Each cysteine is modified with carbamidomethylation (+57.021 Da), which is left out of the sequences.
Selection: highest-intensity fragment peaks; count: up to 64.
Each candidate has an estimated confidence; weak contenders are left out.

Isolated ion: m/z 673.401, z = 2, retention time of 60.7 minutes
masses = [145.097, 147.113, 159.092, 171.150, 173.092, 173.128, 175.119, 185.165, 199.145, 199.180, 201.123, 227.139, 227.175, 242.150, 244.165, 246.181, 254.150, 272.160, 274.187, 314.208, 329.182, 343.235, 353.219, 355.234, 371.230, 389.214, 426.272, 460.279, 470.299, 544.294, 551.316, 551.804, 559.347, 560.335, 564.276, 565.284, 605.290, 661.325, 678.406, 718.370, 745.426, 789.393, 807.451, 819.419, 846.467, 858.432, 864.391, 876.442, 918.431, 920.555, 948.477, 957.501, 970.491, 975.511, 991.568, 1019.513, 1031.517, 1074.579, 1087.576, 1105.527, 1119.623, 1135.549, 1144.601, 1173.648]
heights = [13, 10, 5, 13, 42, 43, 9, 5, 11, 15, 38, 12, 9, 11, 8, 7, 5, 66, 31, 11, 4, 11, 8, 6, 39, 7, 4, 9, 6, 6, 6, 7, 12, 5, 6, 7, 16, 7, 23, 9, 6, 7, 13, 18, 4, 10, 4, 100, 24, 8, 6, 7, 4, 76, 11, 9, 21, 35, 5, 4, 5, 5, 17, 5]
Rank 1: LLQALEPVHVAR, 0.90
Molecular formula: C61H104N18O16
Monoisotopic mass: 1344.7878 Da
Bonds covered: 6 of 11
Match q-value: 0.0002
Protein: 26S proteasome non-ATPase regulatory subunit 5 (PSMD5, Q0P5A6)
Neutral mass: 1344.787 Da
Peaks accounted for:
| m/z | ion |
|---|---|
| 678.406 | y6 |
| 199.180 | a2 |
| 807.451 | y7 |
| 991.568 | y9 |
| 227.175 | b2 |
| 175.119 | y1 |
| 551.804 | y10-17(2+) |
| 551.316 | y10-18(2+) |
| 355.234 | b3 |
| 1119.623 | y10 |
| 426.272 | b4 |

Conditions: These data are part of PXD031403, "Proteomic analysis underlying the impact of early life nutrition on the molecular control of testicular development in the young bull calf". The material is from Bos taurus. Sample details: material: testes parenchyma. Proteins were cut into peptides with trypsin. These are HCD spectra acquired on Q Exactive.